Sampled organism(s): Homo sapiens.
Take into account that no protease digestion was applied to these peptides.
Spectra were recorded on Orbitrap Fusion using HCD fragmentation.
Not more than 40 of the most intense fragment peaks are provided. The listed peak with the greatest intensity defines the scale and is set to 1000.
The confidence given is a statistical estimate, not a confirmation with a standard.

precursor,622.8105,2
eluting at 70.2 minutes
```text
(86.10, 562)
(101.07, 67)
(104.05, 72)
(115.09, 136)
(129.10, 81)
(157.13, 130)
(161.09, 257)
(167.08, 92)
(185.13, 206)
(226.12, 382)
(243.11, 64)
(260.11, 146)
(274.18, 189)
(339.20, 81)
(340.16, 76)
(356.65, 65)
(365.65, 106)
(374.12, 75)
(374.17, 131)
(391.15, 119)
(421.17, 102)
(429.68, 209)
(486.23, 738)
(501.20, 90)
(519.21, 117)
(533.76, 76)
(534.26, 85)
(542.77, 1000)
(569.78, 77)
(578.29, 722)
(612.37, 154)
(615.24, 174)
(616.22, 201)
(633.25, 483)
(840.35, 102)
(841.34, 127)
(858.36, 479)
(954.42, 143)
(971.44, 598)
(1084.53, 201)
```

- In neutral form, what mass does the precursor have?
  1243.606 Da [(m/z − 1.00728) × 2].

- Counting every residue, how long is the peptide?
  Length: 11 residues.

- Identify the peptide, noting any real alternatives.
  #1 QMMQNPQILAA (almost certain, 99%)

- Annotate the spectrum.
  immonium L/I 86.10
a1 101.07
immonium M 104.05
internal LA-CO 157.13
y2 161.09
internal LA 185.13
internal PQ 226.12
internal QN 243.11
b2 260.11
y3 274.18
internal PQI 339.20
internal QNP 340.16
b3-NH3 374.12
b3 391.15
b4-H2O 501.20
b4 519.21
y6 612.37
b5-H2O 615.24
b5-NH3 616.22
b5 633.25
b7-H2O 840.35
b7-NH3 841.34
b7 858.36
b8-NH3 954.42
b8 971.44
b9 1084.53